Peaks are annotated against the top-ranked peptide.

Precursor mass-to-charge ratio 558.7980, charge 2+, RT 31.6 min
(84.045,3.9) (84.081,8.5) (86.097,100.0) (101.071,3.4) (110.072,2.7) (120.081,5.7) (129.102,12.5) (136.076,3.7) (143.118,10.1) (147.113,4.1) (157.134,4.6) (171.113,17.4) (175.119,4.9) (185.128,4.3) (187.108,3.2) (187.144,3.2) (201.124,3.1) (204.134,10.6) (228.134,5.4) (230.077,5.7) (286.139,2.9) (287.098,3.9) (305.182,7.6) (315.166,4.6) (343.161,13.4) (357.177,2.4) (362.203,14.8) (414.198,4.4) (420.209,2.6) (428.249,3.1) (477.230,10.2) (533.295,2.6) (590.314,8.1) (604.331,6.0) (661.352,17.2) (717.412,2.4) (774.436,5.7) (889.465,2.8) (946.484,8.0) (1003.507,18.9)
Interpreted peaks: [(84.081, "imm K-17"), (86.097, "imm L/I"), (129.102, "y1-18"), (143.118, "a2"), (147.113, "y1"), (157.134, "int(IA-28)"), (171.113, "b2"), (185.128, "int(IA)"), (228.134, "b3"), (230.077, "int(D[+57.0215]G)"), (286.139, "int(LD[+57.0215])"), (305.182, "y3"), (315.166, "a4"), (343.161, "b4"), (357.177, "int(ALD[+57.0215])"), (414.198, "int(ALD[+57.0215]G)"), (477.230, "y4"), (590.314, "y5"), (661.352, "y6"), (774.436, "y7"), (889.465, "y8"), (946.484, "y9"), (1003.507, "y10")]
Rank 1: LGGDIALD[+57.0215]GTK - very low; or LGGDIALDGTK[+57.0215] - very low

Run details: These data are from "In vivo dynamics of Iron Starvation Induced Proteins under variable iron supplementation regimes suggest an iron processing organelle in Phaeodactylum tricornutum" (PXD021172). Derived from Phaeodactylum tricornutum. Recorded for this sample: material: cells. Digestion protease: trypsin. Acquired on Q Exactive Plus.